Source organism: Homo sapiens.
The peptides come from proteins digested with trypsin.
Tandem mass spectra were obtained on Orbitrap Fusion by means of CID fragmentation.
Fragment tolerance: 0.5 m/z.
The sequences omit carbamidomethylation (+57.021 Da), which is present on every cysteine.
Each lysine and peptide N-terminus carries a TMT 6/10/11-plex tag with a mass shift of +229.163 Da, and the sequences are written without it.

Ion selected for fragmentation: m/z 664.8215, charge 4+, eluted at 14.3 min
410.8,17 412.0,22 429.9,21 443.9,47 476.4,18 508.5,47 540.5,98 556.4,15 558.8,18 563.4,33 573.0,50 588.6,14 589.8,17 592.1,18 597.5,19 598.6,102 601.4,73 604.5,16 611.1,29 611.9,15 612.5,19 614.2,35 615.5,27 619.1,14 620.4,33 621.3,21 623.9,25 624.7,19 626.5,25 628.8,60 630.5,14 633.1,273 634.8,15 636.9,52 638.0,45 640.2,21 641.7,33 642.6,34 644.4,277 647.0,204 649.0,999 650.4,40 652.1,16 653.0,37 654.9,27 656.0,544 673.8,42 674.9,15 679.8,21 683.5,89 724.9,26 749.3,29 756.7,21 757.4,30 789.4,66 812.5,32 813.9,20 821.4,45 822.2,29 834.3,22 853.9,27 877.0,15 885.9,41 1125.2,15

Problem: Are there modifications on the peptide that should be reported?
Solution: Yes: oxidation on M2 and oxidation on M8.

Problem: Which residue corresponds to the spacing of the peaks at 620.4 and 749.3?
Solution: The gap is 128.9, which matches glutamate (E), residue mass 129.0.

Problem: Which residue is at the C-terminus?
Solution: K, that is, lysine.

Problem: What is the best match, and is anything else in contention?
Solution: NM(ox)EEHEEM(ox)GNDCVSKK, 99%

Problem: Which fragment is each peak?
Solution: 540.5 y5++, 620.4 b3, 683.5 y8++, 749.3 b4, 789.4 b11++, 885.9 y11++

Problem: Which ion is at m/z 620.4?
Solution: The signal at m/z 620.4 is annotated b3: the first 3 residues (NME), charge 1+.

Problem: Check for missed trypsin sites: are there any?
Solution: The missed-cleavage count is 1, with no cut after K15.

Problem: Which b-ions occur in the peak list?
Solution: b3, b4 and b11.

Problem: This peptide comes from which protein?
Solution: Centromere protein C (CENPC, Q03188), residues 461 to 476.